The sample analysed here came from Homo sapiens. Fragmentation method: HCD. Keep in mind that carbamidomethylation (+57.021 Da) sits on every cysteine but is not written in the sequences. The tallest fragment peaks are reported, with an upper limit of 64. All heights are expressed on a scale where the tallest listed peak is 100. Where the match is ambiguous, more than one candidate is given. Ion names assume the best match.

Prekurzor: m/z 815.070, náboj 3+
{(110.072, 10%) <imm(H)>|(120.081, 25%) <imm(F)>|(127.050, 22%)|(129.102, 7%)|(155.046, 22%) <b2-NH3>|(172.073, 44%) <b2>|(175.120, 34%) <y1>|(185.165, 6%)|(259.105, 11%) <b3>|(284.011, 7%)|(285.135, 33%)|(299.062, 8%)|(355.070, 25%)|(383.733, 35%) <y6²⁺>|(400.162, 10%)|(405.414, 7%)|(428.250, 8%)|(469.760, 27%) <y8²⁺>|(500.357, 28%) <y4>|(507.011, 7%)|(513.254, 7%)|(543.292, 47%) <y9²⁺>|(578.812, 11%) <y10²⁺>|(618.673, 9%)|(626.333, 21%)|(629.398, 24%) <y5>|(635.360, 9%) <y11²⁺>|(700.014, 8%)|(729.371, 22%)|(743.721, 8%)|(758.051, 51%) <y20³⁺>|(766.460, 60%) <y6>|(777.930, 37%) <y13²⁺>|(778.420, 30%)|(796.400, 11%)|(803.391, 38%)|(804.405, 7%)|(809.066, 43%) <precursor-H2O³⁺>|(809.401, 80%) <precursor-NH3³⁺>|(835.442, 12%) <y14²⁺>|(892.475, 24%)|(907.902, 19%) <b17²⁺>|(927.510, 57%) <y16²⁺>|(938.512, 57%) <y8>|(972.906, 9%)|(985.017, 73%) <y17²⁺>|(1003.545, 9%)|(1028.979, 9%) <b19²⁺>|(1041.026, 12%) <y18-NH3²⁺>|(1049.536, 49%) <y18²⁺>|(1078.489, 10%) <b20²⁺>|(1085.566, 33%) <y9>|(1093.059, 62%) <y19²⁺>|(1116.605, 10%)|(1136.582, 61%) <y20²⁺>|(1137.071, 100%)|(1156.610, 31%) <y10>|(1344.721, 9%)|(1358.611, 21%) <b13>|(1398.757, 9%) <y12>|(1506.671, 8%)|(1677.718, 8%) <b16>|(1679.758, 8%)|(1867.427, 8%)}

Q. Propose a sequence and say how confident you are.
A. GNSSEDALDRELAFGDHELVIR
How sure: 99%